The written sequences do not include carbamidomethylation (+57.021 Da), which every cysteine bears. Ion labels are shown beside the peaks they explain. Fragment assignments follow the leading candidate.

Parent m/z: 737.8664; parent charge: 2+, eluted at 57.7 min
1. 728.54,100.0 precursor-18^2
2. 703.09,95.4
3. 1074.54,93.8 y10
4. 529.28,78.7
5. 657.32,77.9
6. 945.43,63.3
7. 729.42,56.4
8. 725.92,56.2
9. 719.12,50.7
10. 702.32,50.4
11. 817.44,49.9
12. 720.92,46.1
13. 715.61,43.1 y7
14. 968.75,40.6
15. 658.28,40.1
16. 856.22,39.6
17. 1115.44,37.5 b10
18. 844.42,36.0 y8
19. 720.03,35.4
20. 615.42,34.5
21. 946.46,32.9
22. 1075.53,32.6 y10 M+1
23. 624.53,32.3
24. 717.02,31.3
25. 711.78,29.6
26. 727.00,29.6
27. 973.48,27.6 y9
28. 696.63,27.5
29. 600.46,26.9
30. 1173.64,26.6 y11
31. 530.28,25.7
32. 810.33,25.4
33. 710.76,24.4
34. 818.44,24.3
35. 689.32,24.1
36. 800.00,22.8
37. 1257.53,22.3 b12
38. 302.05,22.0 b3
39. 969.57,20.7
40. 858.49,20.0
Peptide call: DGEVTEEELIAAAK
How sure: almost certain
Modifications: none | Chemical formula: C62H103N15O26 | Calculated mass: 1473.7199 Da | Backbone bonds with an ion: 7 of 13 | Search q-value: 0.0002 | Neutral mass: 1473.718 Da

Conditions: The enzyme used for digestion was trypsin. Spectra were acquired by CID fragmentation. MS2 resolution: low (0.5 m/z tolerance).